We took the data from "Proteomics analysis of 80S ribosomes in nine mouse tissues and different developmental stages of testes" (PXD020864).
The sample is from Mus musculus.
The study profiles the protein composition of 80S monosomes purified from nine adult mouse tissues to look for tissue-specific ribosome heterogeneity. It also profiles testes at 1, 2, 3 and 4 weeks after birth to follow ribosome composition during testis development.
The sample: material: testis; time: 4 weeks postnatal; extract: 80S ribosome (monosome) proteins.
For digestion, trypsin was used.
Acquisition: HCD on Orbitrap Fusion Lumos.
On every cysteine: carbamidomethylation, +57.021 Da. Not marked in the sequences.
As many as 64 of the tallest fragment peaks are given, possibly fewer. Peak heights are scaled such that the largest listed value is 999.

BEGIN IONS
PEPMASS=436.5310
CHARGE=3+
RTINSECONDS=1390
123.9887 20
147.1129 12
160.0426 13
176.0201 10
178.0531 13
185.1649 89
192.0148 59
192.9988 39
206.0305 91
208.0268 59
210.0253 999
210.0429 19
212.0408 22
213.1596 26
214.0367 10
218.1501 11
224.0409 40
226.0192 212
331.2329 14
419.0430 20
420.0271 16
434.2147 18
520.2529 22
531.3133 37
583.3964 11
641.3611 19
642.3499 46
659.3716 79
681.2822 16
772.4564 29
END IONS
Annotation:
- 147.1129: y1 +K
- 520.2529: y4 +CNV
Call: TFHCEICNVK
P(correct): 60%
Another precursor seems to contribute: VLQAELAK, 2+, precursor 436.27. Ions: b2 213.1596, y2 218.1501, y3 331.2329, y5 531.3133, y6 659.3716, y7 772.4564